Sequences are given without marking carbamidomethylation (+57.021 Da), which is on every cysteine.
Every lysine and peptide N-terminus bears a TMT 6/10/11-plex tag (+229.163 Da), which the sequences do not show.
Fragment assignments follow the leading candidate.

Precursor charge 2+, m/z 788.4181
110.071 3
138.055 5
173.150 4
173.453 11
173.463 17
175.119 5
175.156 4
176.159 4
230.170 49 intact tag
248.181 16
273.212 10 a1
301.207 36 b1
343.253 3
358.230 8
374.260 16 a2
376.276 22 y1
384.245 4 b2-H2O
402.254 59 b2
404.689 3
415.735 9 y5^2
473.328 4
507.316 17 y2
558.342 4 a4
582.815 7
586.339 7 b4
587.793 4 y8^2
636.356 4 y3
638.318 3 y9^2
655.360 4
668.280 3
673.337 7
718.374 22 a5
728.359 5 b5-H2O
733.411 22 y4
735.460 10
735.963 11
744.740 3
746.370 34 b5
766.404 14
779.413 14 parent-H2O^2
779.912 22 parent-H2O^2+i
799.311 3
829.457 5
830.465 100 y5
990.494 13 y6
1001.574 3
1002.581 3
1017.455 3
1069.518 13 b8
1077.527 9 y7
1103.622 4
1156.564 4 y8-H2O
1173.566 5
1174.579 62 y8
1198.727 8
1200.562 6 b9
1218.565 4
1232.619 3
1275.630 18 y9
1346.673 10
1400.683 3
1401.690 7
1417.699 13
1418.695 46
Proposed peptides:
1. ATPSCPPEMK (confidence 0.99)
PTMs: only the fixed ones; Elemental formula: C62[13C]8H116N14[15N]2O20S2; Precursor mass error: +0.9 ppm; Intensity explained: 69%; Backbone bonds with an ion: 9 of 9; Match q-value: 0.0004; Source protein: Transmembrane protein 214 (TMEM214, Q6NUQ4); Position in protein: 373-382; Organism: Homo sapiens; Precursor neutral mass: 1574.822 Da; Residues the ladder does not order: none

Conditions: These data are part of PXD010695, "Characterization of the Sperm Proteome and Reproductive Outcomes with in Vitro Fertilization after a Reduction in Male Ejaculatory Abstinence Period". The biological material was derived from Homo sapiens. Sample details: material: sperm from semen; clinical group: normal. Digestion was done with trypsin. The peptide ions were fragmented by HCD; the mass spectrometer was Orbitrap Fusion.